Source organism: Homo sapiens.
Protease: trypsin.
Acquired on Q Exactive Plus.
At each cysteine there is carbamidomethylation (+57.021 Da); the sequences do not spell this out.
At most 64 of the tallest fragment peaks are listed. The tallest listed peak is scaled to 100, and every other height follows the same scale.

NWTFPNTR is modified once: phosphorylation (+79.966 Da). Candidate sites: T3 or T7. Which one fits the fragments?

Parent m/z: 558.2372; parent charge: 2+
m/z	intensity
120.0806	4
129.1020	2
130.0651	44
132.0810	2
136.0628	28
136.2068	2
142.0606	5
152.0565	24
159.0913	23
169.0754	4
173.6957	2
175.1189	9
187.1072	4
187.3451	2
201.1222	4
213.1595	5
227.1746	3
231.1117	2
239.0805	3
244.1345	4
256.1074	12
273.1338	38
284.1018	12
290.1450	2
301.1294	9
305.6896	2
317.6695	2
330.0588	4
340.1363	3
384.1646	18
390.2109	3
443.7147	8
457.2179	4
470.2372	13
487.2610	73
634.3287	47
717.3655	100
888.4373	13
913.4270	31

y4++ at 244.1345, y4 at 487.2610 and y5 at 634.3287 can be explained by T3 but not by T7. The modification is located at T3, i.e. NWT[+79.9663]FPNTR.

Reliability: 99%
Peak assignments: 717.3655 (y6-H3PO4), 487.2610 (y4), 634.3287 (y5), 273.1338 (a2), 159.0913 (W immonium), 384.1646 (b3-H3PO4), 470.2372 (y4-NH3), 284.1018 (b2-NH3), 301.1294 (b2), 175.1189 (y1), 244.1345 (y4++), 120.0806 (F immonium), 390.2109 (y3), 317.6695 (y5++)